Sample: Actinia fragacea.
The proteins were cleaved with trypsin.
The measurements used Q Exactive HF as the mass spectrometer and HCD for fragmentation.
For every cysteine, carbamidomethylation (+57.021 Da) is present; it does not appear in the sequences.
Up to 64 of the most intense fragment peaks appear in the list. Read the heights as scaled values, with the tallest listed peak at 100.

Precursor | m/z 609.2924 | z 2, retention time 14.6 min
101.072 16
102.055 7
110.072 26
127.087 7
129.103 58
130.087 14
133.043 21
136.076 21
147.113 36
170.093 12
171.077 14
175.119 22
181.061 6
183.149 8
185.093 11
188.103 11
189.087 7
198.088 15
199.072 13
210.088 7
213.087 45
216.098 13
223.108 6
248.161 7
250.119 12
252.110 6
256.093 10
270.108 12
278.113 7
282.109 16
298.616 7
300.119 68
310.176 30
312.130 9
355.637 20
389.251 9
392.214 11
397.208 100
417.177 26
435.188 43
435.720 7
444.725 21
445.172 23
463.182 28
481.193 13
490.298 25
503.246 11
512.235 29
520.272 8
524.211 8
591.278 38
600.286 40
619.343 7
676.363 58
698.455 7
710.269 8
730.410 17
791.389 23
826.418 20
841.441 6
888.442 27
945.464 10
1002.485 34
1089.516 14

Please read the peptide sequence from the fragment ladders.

Precursor m/z 609.2924 at 2+ works out to 1216.570 Da neutral mass.

From the C-terminus, the y series, with water plus one proton (19.018) as its origin:
y1 175.119: +156.101 = R
y3 389.251: +214.132 = a gap that could be L/I + T
y4 490.298: +101.047 = T
y5 619.343: +129.045 = E
y6 676.363: +57.020 = G
y7 791.389: +115.026 = D
y8 888.442: +97.053 = P
y9 945.464: +57.022 = G
y10 1002.485: +57.021 = G
y11 1089.516: +87.031 = S
Last y -> MH+ (whole peptide): 128.06 = Q

Reading, N- to C-terminus: QSGGPDGET<gap 214.132>R (unresolved stretches are given as masses).

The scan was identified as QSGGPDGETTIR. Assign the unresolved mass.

214.132: TI, 214.132 by calculation
Total: 1216.568 Da calculated, 1216.570 Da from the precursor.

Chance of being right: 0.99
Explained peaks:
y6	676.363
parent-H2O^2+	600.286
y10	1002.485
y8	888.442
y4	490.298
y7	791.389
y1	175.119
y8^2+	444.725
a1	101.072
b2-H2O	198.088
y11	1089.516
b2-NH3	199.072
b2	216.098
GPD internal	270.108
a2	188.103
y9	945.464
b3-NH3	256.093
b4-H2O	312.130
y3	389.251
b6-H2O	524.211
b8-H2O	710.269
y8-H2O^2+	435.720
immonium E	102.055
y5	619.343